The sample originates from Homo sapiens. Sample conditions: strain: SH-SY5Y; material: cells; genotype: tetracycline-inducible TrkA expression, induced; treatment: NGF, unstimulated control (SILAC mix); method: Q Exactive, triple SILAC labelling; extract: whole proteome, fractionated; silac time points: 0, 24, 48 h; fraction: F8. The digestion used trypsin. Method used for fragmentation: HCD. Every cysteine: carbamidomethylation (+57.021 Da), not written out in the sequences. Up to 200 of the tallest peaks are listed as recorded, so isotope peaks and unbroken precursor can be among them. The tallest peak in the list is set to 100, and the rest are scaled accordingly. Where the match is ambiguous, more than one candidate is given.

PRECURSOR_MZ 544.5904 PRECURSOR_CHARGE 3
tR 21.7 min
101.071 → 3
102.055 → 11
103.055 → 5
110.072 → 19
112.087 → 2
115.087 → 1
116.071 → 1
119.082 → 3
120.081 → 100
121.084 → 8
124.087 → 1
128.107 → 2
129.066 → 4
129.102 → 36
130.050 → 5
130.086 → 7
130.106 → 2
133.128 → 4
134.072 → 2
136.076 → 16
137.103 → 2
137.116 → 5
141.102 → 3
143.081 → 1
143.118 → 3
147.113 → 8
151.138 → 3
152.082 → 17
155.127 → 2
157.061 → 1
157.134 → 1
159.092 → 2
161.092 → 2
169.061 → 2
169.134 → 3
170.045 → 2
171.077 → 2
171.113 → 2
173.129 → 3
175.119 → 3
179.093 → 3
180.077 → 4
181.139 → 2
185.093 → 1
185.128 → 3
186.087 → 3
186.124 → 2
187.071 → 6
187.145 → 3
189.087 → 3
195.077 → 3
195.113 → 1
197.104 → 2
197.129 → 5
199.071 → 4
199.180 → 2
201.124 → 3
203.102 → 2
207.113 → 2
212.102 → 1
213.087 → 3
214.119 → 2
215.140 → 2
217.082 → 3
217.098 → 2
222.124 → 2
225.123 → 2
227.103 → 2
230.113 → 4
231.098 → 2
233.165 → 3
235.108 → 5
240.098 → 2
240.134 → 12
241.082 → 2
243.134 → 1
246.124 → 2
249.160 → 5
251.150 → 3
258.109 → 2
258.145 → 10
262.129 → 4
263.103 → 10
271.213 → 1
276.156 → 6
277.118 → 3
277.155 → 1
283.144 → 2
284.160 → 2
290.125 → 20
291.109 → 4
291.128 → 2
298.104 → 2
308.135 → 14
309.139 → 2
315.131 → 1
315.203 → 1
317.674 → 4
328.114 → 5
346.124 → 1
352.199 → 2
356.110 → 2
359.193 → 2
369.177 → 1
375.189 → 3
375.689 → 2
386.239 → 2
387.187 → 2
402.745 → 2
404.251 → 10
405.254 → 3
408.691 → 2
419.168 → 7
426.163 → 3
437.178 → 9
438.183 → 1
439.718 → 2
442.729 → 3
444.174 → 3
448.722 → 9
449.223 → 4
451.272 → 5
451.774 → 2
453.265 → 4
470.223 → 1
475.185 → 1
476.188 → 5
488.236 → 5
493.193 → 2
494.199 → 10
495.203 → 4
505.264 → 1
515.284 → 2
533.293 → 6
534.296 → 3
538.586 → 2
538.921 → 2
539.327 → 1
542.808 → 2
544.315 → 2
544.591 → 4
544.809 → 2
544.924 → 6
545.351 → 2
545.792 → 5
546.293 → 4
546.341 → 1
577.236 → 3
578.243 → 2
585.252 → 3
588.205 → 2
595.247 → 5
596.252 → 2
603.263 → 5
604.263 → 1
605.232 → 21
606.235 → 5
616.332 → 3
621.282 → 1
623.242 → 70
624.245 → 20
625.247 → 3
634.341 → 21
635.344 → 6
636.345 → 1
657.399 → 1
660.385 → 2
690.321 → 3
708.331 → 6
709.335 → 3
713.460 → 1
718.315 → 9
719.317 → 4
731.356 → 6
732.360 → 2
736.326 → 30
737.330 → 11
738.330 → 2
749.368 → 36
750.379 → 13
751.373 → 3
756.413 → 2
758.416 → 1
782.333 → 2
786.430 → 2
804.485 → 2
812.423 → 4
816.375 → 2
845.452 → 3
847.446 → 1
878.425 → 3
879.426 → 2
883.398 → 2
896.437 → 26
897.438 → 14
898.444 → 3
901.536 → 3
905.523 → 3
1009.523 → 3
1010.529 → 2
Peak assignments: 147.11 y1 +K | 276.16 y2 +E | 404.25 y3 +K | 533.29 y4 +E | 634.34 y5 +T | 317.67 y5^2 | 749.37 y6 +D | 375.19 y6^2 | 896.44 y7 +F | 448.72 y7^2 | 1009.52 y8 +I | 505.26 y8^2 | 180.08 b1 +(+42.01)-H | 308.14 b2 +Q | 437.18 b3 +E | 494.20 b4 +G | 623.24 b5 +E | 736.33 b6 +I | 883.40 b7 +F | 129.10 y1-18 | 130.09 y1-17 | 258.15 y2-18 | 386.24 y3-18 | 515.28 y4-18 | 616.33 y5-18 | 731.36 y6-18 | 878.43 y7-18 | 439.72 y7-18^2 | 290.13 b2-18 | 291.11 b2-17 | 419.17 b3-18 | 476.19 b4-18 | 605.23 b5-18 | 718.32 b6-18 | 152.08 a1 | 595.25 a5 | 708.33 a6 | 538.59 parent-18^3 | 544.59 parent^3 | 169.06 int. EG-18 | 187.07 int. EG | 189.09 int. DT-28 | 199.07 int. DT-18 | 203.10 int. TE-28 | 213.09 int. TE-18 | 215.14 int. EI-28 | 217.08 int. DT | 225.12 int. EI-18 | 230.11 int. QE-28 | 231.10 int. TE | 235.11 int. FD-28 | 240.10 int. QE-18 | 243.13 int. EI | 258.11 int. QE | 263.10 int. FD | 315.13 int. QEG | 328.11 int. DTE-18 | 346.12 int. DTE | 359.19 int. TEK | 369.18 int. EKE-18 | 387.19 int. EKE | 444.17 int. QEGE | 488.24 int. TEKE | 493.19 int. FDTE | 101.07 imm. Q | 102.06 imm. E | 110.07 imm. H | 120.08 imm. F | 121.08 imm. F 13C | 130.11 y1-18 13C | 291.13 b2-18 13C | 309.14 b2 13C | 375.69 y6^2 13C | 405.25 y3 13C | 438.18 b3 13C | 449.22 y7^2 13C | 495.20 b4 13C | 534.30 y4 13C | 538.92 parent-18^3 13C | 544.92 parent^3 13C | 596.25 a5 13C | 606.24 b5-18 13C | 624.25 b5 13C | 625.25 b5 13C2 | 635.34 y5 13C | 636.35 y5 13C2 | 709.34 a6 13C | 719.32 b6-18 13C | 732.36 y6-18 13C | 737.33 b6 13C | 738.33 b6 13C2 | 879.43 y7-18 13C | 897.44 y7 13C | 898.44 y7 13C2 | 1010.53 y8 13C
First choice: (+42.01)-HQEGEIFDTEKEK
Reliability: 0.99
Other contenders: none
PTMs: acetylation on the N-terminus | Mass error: +1.2 ppm | Backbone bonds with an ion: 12 of 12 | Protein: Large ribosomal subunit protein eL6 (RPL6, Q02878) | Position in protein: 227-239 | Measured neutral mass: 1630.749 Da